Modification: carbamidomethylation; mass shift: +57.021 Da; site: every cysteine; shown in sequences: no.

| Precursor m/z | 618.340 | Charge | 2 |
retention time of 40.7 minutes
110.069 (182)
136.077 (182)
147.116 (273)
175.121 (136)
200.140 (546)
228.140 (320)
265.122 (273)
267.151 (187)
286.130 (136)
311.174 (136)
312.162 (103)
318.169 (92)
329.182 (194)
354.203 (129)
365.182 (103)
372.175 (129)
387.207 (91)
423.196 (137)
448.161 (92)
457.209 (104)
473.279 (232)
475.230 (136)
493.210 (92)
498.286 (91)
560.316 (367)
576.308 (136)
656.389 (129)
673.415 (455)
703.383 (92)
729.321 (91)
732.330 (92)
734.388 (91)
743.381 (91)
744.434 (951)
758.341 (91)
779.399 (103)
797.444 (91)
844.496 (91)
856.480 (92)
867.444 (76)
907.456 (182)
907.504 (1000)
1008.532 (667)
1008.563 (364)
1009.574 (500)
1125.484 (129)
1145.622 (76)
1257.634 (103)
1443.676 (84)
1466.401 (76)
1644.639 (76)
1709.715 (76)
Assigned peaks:
175.121	y1+
473.279	y4+
560.316	y5+
744.434	y7+
907.504	y8+
1008.532	y9+
329.182	b3+
311.174	b3-H2O+
200.140	a2+
136.077	imm Y
Putative peptide: NLTYALSGQLR
ID confidence: 0.99
Modifications: none
Elemental formula: C54H90N16O17
Calculated monoisotopic mass: 1234.6670 Da
Observed mass: 1234.665 Da

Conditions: Enzyme: trypsin. Acquisition instrument: Orbitrap Fusion.